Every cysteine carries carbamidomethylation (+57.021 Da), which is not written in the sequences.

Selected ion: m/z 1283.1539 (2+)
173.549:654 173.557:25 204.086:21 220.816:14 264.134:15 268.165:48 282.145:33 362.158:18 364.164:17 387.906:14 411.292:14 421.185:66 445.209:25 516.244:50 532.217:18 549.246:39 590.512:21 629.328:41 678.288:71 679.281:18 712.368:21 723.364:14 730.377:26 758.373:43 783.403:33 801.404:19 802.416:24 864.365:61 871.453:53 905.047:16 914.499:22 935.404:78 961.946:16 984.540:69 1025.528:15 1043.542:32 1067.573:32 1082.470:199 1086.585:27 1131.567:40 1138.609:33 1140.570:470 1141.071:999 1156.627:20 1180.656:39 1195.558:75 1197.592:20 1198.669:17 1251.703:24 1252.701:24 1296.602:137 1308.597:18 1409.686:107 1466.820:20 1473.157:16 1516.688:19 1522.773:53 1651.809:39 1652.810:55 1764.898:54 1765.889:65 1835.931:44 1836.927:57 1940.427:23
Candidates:
* ATLPPSYALELLTIFAWEQGCGK (confident)
Modifications: only the fixed ones
Elemental formula: C119H181N27O34S
Monoisotopic mass: 2564.2985 Da
Explained intensity: 71%
Bonds covered: 15 of 22
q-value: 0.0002
Organism: Mus musculus
Measured neutral mass: 2564.293 Da
Residues the ladder does not order: A1-L3, P4-Y7, C21-K23
Annotated peaks:
y3 +CGK	364.16
y4 +G	421.19
y5 +Q	549.25
y6 +E	678.29
y7 +W	864.37
y8 +A	935.40
y9 +F	1082.47
y10 +I	1195.56
y11 +T	1296.60
y12 +L	1409.69
y13 +L	1522.77
y14 +E	1651.81
y15 +L	1764.90
y16 +A	1835.93
y20++	1140.57
b7	730.38
b9 +AL	914.50
b10 +E	1043.54
b11 +L	1156.63
y5-NH3	532.22
y20-H2O++	1131.57
b3-H2O	268.17
b7-H2O	712.37
b8-H2O	783.40
b10-H2O	1025.53
b11-H2O	1138.61
b12-H2O	1251.70
internal PPS-H2O	264.13
internal PPS	282.15
internal PPSY	445.21
internal PPSYA	516.24
internal PPSYAL	629.33
y20++ iso1	1141.07
b12-H2O iso1	1252.70
y14 iso1	1652.81
y15 iso1	1765.89
y16 iso1	1836.93

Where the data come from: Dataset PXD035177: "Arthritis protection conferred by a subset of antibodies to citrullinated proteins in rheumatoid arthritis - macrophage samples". Sample species: Mus musculus. Sample details: material: macrophage protein extract; treatment: LPS stimulation overnight; dose: 500 ng/ml LPS; extract: immunoprecipitation with biotinylated monoclonal antibody. The protease here was trypsin. Acquired on Orbitrap Fusion Lumos with HCD.